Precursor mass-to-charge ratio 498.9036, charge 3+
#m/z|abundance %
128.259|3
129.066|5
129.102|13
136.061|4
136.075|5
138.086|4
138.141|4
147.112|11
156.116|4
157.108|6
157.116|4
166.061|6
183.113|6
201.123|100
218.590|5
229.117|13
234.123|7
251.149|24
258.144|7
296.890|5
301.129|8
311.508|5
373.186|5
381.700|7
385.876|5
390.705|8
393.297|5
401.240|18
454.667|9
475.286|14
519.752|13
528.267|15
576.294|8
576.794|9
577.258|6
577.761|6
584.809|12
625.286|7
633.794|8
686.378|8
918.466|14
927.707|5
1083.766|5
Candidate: DLIHYS[Phospho]PNSLQK [99%]
Modified residues: phosphorylation on S6; Formula: C63H100N17O23P; Mass error: -1.7 ppm; Cleavages seen: 6 of 11; Neutral mass: 1493.689 Da; Order taken from the database: D1-L2, H4-S6, P7-N8, S9-L10
Peak annotations:
ion	m/z
a2	201.123
internal-IH	251.149
y9-H3PO4++	528.267
y4	475.286
y8-H3PO4	918.466
b2	229.117
y1-H2O	129.102
y10-H3PO4++	584.809
y1	147.112
y6	686.378
y10++	633.794
internal-HY	301.129
y10-NH3++	625.286
y2-NH3	258.144
y9++ iso1	577.761
y9++	577.258
Imm-Y	136.075
y2++	138.086

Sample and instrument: The study's record names Saccharomyces cerevisiae and Homo sapiens. Sample details: extract: phosphopeptides (Fe(III)-IMAC enrichment). The instrument was Orbitrap Fusion Lumos.